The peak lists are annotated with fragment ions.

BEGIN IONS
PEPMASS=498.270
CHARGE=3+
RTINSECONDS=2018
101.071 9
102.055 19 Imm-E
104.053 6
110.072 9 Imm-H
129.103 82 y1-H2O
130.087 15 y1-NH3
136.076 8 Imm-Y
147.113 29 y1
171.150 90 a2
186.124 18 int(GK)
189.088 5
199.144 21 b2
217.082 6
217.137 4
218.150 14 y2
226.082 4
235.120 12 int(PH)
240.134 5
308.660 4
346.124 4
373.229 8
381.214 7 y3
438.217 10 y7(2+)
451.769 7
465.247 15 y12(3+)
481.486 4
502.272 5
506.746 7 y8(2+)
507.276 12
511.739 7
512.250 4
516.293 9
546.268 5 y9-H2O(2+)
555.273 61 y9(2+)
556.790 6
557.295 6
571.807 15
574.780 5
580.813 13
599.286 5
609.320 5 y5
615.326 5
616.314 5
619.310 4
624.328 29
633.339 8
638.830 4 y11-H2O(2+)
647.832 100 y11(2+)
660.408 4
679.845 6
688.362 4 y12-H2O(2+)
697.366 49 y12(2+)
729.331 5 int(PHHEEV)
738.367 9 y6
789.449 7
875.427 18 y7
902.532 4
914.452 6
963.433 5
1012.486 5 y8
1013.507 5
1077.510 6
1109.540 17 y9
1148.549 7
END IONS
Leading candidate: VVGKPHHEEVYAK
Confidence: confident
Modifications: none
Chemical formula: C68H105N19O19
Calculated mass: 1491.7834 Da
Intensity explained: 71%
Precursor neutral mass: 1491.788 Da
Specificity: one end was not made by the enzyme

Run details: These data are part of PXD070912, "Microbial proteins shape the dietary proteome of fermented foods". Sample conditions: material: tempeh; extract: SDS lysate, S-Trap tryptic peptides. Digestion of the proteins employed trypsin. The mass spectrometer used was Orbitrap Exploris 480, with HCD as the fragmentation method.